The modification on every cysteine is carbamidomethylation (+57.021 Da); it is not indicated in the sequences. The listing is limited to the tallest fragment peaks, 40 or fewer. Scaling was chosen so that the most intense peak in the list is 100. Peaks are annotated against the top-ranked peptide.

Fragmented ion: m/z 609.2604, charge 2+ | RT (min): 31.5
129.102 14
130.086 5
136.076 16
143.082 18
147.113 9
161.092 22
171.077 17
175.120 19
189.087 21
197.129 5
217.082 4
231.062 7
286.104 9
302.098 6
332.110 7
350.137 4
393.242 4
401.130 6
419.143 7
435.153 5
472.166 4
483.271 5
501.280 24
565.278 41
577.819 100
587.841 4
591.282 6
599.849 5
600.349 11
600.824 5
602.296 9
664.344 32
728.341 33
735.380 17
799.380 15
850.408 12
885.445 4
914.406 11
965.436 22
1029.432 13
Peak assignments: y1 +R = 175.12, y5 = 565.28, y6 +Y = 728.34, y7 +A = 799.38, y8 +D = 914.41, y9 +D = 1029.43, b2 +ST = 189.09, b4 +DD = 419.14, y5-CH4SO = 501.28, y6-CH4SO = 664.34, y7-CH4SO = 735.38, y8-CH4SO = 850.41, y9-CH4SO = 965.44, b2-H2O = 171.08, b3-H2O = 286.10, b4-H2O = 401.13, b5-H2O = 472.17, a2 = 161.09, TD internal = 217.08, DD internal = 231.06, DDA internal = 302.10, TDD internal = 332.11, DAY internal = 350.14, immonium Y = 136.08
Shortlist:
1) STDDAYGSM(ox)VR	high, 99%
Modifications: oxidation on M9
Monoisotopic mass: 1216.5030 Da
Intensity explained: 64%
Cleavages seen: 6 of 10
Measured neutral mass: 1216.506 Da

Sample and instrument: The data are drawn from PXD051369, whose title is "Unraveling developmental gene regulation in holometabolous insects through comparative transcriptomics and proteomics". Sample: Bombyx mori. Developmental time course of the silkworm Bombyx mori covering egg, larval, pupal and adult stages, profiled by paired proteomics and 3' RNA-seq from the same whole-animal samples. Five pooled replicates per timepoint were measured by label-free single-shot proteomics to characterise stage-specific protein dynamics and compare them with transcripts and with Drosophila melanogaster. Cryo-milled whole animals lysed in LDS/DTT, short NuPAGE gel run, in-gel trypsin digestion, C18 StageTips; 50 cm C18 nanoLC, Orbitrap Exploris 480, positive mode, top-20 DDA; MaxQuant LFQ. Experimental condition: material: whole animal; time: pupa, day 3 post-pupation; stage: pupa. Proteolytic enzyme: trypsin. Mass spectrometer: Orbitrap Exploris 480. Fragmentation method: HCD.